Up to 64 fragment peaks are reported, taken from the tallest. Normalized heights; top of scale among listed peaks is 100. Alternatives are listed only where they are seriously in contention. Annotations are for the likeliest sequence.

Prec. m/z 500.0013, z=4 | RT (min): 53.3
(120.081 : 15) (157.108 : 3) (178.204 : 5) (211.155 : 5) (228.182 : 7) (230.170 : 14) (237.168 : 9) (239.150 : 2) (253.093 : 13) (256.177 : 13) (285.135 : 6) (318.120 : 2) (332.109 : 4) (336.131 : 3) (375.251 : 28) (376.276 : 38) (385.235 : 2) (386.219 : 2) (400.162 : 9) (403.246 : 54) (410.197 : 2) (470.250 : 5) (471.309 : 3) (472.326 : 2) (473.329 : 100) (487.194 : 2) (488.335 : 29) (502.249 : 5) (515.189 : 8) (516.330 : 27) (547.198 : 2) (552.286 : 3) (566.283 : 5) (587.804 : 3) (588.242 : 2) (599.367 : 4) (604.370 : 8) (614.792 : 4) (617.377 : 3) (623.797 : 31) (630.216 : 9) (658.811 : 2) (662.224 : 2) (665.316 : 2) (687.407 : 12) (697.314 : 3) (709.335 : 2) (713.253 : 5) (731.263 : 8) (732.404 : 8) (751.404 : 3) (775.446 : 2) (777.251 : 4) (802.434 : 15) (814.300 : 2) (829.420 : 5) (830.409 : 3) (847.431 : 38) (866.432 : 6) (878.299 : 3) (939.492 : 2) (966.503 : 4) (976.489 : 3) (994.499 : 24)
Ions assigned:
y1: 376.276
y2: 473.329
y2(2+): 237.168
y3: 604.370
y4: 751.404
y5: 866.432
y6(2+): 502.249
b2: 256.177
b3: 403.246
b4: 516.330
b5: 617.377
b6: 732.404
b7: 847.431
b8: 994.499
b9(2+): 566.283
b10(2+): 623.797
b11(2+): 697.314
y4-64: 687.407
y5-64: 802.434
y6-64: 939.492
y6-64(2+): 470.250
b2-17: 239.150
b2-17(2+): 120.081
b3-18: 385.235
b3-17: 386.219
b5-18: 599.367
b7-18: 829.420
b7-17: 830.409
b8-18: 976.489
b10-18(2+): 614.792
a2: 228.182
a3: 375.251
a4: 488.335
a8: 966.503
HD internal: 253.093
FH internal: 285.135
TDD internal: 332.109
DFH internal: 400.162
DDFH internal: 515.189
FHDM(+15.99) internal: 547.198
intact tag: 230.170
What it could be:
  RVFITDDFHDM(+15.99)MPK(+229.16) [99%]
Mods: oxidation on M11 and a TMT 6/10/11-plex tag on K14 | Formula: C86[13C]4H138N21[15N]O25S2 | Monoisotopic mass: 1995.9749 Da | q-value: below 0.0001 | Protein: Endoplasmin (Hsp90b1, P08113) | Position in protein: 415-428 | Observed mass: 1995.976 Da | Residues the ladder does not order: R1-V2

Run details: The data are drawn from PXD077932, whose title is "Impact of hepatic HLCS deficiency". Source organism: Mus musculus. Recorded for this sample: run type: fraction series; material: liver; genotype: Hlcs floxed; time: 24 h fasted; tmt mix: eGFP-injected control and iCre-injected Hlcs liver knockout; fraction: 16. Protein digestion was performed with trypsin. Instrument: Orbitrap Fusion Lumos (fragmentation by HCD).